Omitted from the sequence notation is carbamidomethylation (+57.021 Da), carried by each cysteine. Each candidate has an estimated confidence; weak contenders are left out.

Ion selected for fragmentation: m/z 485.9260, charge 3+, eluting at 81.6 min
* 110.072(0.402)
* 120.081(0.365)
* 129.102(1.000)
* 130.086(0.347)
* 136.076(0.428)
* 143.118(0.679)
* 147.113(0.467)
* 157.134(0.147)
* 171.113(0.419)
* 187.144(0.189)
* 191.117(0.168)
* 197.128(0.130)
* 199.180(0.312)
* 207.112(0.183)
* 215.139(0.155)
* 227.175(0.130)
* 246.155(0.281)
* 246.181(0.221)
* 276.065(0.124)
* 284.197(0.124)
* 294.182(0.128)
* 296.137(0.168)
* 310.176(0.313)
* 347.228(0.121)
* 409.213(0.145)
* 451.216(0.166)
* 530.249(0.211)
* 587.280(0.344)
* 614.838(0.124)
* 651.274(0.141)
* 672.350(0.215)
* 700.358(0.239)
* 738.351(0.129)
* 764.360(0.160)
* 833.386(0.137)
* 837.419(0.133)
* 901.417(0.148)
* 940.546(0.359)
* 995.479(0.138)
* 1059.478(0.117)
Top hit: VALISAHIM[+15.9949]EEAR (99%)
Formula: C62H106N18O20S
Theoretical neutral mass: 1454.7551 Da
Intensity explained: 38%
Cleavages seen: 7 of 12
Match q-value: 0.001
From protein: Urease subunit alpha (ureA, P14916)
Organism: Helicobacter pylori
Precursor neutral mass: 1454.756 Da
Residues whose order the peaks leave open: V1-A2, S5-A6, M9-E11, A12-R13
Peak identities: a_2 (143.12), b_2 (171.11), imm(H) (110.07), y_5-CH4SO (587.28), y_2 (246.16), y_6-CH4SO (700.36), y_9++ (530.25), int SAH (296.14), y_7++ (451.22), y_6 (764.36), y_7 (901.42), y_5 (651.27), y_7-CH4SO (837.42), b_3 (284.20), y_9 (1059.48)

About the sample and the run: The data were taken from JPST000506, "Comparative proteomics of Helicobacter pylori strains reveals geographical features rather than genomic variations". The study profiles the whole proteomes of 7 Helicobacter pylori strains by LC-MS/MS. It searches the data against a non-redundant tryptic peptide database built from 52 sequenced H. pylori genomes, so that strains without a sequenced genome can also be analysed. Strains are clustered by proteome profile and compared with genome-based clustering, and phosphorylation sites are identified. Sample details: organism: Helicobacter pylori. enzyme=trypsin.